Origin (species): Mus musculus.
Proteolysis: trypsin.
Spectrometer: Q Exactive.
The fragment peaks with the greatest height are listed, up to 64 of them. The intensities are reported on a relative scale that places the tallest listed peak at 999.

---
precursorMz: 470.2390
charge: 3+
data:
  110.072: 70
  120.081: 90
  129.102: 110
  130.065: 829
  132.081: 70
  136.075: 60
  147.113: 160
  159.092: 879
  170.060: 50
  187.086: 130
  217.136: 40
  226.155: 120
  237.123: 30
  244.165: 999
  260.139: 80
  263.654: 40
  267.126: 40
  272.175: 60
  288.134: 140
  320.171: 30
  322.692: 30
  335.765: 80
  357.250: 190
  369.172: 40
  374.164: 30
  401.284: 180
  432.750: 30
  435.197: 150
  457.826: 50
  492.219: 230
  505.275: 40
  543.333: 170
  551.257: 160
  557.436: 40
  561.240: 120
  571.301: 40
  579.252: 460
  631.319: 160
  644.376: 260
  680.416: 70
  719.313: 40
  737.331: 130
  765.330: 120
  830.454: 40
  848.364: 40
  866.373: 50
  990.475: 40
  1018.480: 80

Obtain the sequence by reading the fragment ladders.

With a charge of 3+, the precursor at m/z 470.2390 amounts to 1407.695 Da as a neutral molecule.

y ions: C-terminus first, starting mass water plus a proton (19.018):
y1 147.113: +128.095 = K
y2 244.165: +97.052 = P
y3 357.250: +113.085 = L/I
y4 543.333: +186.083 = W
y5 644.376: +101.043 = T
y6 830.454: +186.078 = W
From: last y ion; to: whole peptide (MH+); difference: 578.25 = a gap, not read here

From a start of one proton (1.007), the b ions read from the N-terminal end:
b2 320.171: +319.164 = a gap that could be R + Y
b3 435.197: +115.026 = D
b4 492.219: +57.022 = G
b5 579.252: +87.033 = S
b6 765.330: +186.078 = W
b7 866.373: +101.043 = T

Partial sequence: {319.164}DGSWTWLPK. L = Leu or Ile.

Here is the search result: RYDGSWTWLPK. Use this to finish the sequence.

319.164: RY, 319.164 by calculation
Its calculated mass is 1407.694 Da, and the precursor gives 1407.695.

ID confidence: 99%
Fragment matches:
mz,ion
129.102,y1-H2O
136.075,imm Y
147.113,y1
159.092,imm W
226.155,y2-H2O
244.165,y2
260.139,int WT-CO
263.654,y4-NH3++
288.134,int WT
320.171,b2
322.692,y5++
357.250,y3
374.164,b6-H2O++
435.197,b3
492.219,b4
543.333,y4
551.257,a5
561.240,b5-H2O
579.252,b5
644.376,y5
737.331,a6
765.330,b6
830.454,y6
848.364,b7-H2O
866.373,b7